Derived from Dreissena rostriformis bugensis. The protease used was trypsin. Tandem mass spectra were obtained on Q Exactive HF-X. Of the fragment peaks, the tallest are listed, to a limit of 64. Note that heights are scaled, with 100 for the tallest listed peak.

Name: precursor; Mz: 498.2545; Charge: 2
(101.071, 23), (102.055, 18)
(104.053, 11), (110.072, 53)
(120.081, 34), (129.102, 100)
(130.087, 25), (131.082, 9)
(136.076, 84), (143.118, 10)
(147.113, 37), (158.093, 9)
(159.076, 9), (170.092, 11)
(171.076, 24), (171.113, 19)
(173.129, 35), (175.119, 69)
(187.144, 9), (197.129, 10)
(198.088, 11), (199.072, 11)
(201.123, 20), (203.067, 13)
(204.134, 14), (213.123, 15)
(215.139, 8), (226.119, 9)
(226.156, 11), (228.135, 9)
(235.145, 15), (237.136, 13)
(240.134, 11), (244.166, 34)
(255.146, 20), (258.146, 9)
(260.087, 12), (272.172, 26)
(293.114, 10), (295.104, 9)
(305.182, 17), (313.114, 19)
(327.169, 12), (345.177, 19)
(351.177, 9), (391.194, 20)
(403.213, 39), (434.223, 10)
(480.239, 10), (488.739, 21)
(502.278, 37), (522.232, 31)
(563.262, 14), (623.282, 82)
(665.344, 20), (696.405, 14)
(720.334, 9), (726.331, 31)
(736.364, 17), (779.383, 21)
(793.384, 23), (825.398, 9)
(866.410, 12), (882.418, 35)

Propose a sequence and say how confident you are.
IGVYEETGK
Confidence in the match: firm, 99%
Lower-ranked matches: none found

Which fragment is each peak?
mz,ion
102.06,imm. E
129.10,y1-H2O
130.09,y1-NH3
136.08,imm. Y
143.12,a2
147.11,y1
171.11,b2
204.13,y2
305.18,y3
434.22,y4
563.26,y5
726.33,y6
825.40,y7
882.42,y8
Likely interfering peptide: QSNYVMPR (2+), giving y1 175.12, y2 272.17, y3 403.21, y4 502.28, y5 665.34, y6 779.38